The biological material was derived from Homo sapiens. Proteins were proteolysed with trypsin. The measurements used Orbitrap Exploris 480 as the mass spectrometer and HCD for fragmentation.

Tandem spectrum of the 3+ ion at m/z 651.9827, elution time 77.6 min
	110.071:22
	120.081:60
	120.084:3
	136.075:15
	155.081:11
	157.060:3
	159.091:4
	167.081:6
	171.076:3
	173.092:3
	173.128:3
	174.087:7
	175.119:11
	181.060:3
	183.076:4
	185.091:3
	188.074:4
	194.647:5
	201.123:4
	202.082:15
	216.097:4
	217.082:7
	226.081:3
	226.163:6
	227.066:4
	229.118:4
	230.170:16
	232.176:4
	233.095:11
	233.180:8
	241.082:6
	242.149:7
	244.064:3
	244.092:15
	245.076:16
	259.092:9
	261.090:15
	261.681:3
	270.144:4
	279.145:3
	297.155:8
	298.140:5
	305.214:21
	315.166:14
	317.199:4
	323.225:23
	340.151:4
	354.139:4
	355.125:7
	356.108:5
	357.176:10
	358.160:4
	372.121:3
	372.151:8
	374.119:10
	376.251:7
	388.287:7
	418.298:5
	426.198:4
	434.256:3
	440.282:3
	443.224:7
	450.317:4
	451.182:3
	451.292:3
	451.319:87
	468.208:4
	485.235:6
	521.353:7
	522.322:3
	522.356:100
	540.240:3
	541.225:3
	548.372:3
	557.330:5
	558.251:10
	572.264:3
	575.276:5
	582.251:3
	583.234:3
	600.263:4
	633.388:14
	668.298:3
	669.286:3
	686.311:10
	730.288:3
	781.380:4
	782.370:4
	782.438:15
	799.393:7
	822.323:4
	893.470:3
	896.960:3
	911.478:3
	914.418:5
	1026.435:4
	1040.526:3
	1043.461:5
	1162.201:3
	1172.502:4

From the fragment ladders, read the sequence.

For the precursor at m/z 651.9827 in charge state 3+, the neutral mass is 1952.926 Da.

y ladder, read from the C-terminal end, beginning with water plus a proton (19.018):
y1 451.319: +432.301 = K(+304.21)
y2 522.356: +71.037 = A
y4 782.438: +260.082 = a gap that fits E + M (order open)
y5 911.478: +129.040 = E
y6 1040.526: +129.048 = E
The last y ion falls 913.41 short of MH+, which corresponds to an unresolved gap

b ions, from the N-terminus, starting at a proton (1.007):
b2 202.082: +201.075 = a gap that fits N + S (order open)
b3 315.166: +113.084 = L/I
b4 443.224: +128.058 = Q
b5 558.251: +115.027 = D
b6 686.311: +128.060 = Q
b7 799.393: +113.082 = L/I
b8 914.418: +115.025 = D
b9 1043.461: +129.043 = E
b10 1172.502: +129.041 = E

Partial sequence: [201.075]LQDQLDEE[260.082]AK[TMTpro]. L = Leu or Ile.

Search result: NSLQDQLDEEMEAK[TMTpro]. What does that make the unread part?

201.075: NS, 201.075 by calculation
260.082: ME, 260.083 by calculation
The whole peptide comes to 1952.932 Da, against 1952.926 measured.

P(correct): 0.99
Ion assignments: 173.128 is int. SL-28, 174.087 is a2, 201.123 is int. SL, 202.082 is b2, 216.097 is int. QD-28, 217.082 is int. DE-28, 226.163 is y1(2+), 227.066 is int. DE-18, 229.118 is int. LD, 233.095 is int. EM-28, 241.082 is int. EE-18, 242.149 is int. LQ, 244.092 is int. QD, 245.076 is int. DE, 259.092 is int. EE, 261.090 is int. EM, 261.681 is y2(2+), 297.155 is b3-18, 298.140 is b3-17, 305.214 is intact tag, 315.166 is b3, 317.199 is y3-18(2+), 340.151 is int. LDE-18, 356.108 is int. DEE-18, 357.176 is int. LQD, 358.160 is int. LDE, 372.151 is int. QDQ, 374.119 is int. DEE, 426.198 is b4-17, 443.224 is b4, 451.319 is y1, 485.235 is int. LQDQ, 522.356 is y2, 540.240 is b5-18, 541.225 is b5-17, 558.251 is b5, 633.388 is y3-18, 668.298 is b6-18, 669.286 is b6-17, 686.311 is b6, 781.380 is b7-18, 782.370 is b7-17, 782.438 is y4, 799.393 is b7, 893.470 is y5-18, 911.478 is y5, 914.418 is b8, 1026.435 is b9-17, 1040.526 is y6, 1043.461 is b9, 1172.502 is b10